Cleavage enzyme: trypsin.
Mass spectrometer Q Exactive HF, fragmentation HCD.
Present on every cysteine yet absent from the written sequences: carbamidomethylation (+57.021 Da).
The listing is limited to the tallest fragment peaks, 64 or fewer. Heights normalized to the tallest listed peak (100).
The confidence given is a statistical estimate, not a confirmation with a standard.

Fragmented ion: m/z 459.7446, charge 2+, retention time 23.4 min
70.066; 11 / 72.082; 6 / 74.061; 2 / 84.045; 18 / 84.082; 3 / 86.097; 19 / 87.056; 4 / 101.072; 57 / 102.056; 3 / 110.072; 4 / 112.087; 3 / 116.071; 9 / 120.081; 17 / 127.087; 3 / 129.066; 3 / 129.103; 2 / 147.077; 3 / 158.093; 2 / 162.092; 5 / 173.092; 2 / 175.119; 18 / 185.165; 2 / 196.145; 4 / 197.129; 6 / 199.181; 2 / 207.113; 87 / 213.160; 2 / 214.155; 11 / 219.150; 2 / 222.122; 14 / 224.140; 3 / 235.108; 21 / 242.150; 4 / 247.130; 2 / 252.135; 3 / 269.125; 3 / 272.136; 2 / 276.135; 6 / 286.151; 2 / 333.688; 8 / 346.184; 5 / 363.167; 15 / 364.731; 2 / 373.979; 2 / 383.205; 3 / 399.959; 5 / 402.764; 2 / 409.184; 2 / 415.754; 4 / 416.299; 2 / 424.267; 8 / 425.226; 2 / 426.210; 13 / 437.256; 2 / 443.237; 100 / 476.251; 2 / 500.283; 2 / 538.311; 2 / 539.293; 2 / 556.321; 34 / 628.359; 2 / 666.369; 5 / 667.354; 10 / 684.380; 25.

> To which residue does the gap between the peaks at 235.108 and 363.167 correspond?
Observed 128.059, residue mass 128.059, matched to glutamine (Q).

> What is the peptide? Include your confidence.
SFQLPGNR
Match confidence: 0.99

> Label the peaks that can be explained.
443.237,y4
207.113,a2
101.072,immonium Q
556.321,y5
684.380,y6
235.108,b2
86.097,immonium L/I
84.045,immonium Q-NH3
175.119,y1
120.081,immonium F
363.167,b3
222.122,y4 2+
426.210,y4-NH3
70.066,immonium P
214.155,internal QL-CO
667.354,y6-NH3
276.135,internal FQ
346.184,y3
242.150,internal QL
87.056,immonium N
269.125,internal PGN
112.087,immonium R-NH3
272.136,y2-NH3
539.293,y5-NH3
158.093,y1-NH3
425.226,y4-H2O
476.251,b4

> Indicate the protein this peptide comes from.
Glucose-6-phosphate 1-dehydrogenase (zwf, A0A0S4KSH0), residues 129 to 136.

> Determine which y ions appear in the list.
y1, y3, y4, y5 and y6.